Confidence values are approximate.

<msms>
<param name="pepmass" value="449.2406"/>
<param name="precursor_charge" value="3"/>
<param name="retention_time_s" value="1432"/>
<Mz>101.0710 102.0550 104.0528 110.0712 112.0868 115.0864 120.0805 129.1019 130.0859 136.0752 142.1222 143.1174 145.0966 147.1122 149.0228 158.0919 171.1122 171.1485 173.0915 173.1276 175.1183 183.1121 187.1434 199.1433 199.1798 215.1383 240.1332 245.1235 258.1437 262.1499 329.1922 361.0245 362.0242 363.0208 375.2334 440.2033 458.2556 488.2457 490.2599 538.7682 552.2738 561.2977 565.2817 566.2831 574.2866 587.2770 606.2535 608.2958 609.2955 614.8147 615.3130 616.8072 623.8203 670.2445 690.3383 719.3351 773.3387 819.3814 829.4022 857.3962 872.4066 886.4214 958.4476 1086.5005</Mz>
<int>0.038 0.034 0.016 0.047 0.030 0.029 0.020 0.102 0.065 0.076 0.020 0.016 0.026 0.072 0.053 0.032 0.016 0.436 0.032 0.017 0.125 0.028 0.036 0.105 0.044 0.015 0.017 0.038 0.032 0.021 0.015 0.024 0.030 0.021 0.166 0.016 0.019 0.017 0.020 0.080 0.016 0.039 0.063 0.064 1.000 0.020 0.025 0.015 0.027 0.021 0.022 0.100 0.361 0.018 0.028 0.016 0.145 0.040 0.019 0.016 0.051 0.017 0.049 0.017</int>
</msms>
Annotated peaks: y1 +R at 175.12, y2 +S at 262.15, y3 +I at 375.23, y4 +D at 490.26, y5 +A at 561.30, y6 +E at 690.34, y7 +E at 819.38, y8^2+ +R at 488.25, y9^2+ +T at 538.77, y10^2+ +A at 574.29, y11^2+ +V at 623.82, b2 +VV at 199.14, y1-NH3 at 158.09, y2-NH3 at 245.12, y8-NH3 at 958.45, y10-H2O^2+ at 565.28, y11-H2O^2+ at 614.81, y11-NH3^2+ at 615.31, a2 at 171.15, internal VA-CO at 143.12, internal AT-CO at 145.10, internal VA at 171.11, internal AT at 173.09, internal ATR at 329.19, imm. E at 102.06, imm. R-NH3 at 112.09
Putative peptide: VVATREEADISR
Posterior probability: 99%
Intensity explained: 67%
Bonds covered: 11 of 11
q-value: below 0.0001
Source protein: histidine--tRNA ligase (HARS1, A0A671VA55)
Taxon: Sparus aurata

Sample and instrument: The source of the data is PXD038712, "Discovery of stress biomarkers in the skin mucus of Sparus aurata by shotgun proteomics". Derived from Sparus aurata. Sample details: material: skin mucus; treatment: hypoxia. Digestion enzyme: trypsin. Instrument: Q Exactive.